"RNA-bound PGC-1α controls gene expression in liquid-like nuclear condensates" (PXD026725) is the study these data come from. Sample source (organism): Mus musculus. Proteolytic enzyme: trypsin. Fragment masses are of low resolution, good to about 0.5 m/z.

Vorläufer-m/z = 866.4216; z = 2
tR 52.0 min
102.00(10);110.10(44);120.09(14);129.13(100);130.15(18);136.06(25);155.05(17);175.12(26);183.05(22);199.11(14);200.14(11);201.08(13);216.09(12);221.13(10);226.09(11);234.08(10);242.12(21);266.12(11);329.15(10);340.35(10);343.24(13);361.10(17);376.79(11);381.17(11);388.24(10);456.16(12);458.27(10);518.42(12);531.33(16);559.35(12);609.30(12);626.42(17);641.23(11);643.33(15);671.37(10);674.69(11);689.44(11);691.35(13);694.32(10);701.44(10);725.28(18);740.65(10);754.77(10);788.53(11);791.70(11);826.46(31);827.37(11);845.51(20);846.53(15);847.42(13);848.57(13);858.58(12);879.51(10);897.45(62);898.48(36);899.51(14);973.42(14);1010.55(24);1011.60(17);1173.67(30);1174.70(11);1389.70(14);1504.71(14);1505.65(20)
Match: KVDSEYIATVC[Carbamidomethyl]GSFR
Conf.: firm, 99%
Modifications: carbamidomethylation on C11 | Molecular formula: C75H118N20O25S | Mass error: -0.6 ppm | Cleavages seen: 9 of 14 | Neutral mass: 1730.829 Da | Stretches of unproven order: K1-V2, S4-E5, C11-F14
What each peak is:
897.45,y8
898.48,y8 M+1
826.46,y7
1173.67,y10
175.12,y1
136.06,immonium Y
1010.55,y9
725.28,y6
1011.60,y9 M+1
626.42,y5
531.33,a5
120.09,immonium F
1504.71,y13
1389.70,y12
343.24,b3
559.35,b5
609.30,y5-NH3
1174.70,y10 M+1
827.37,y7 M+1
694.32,a6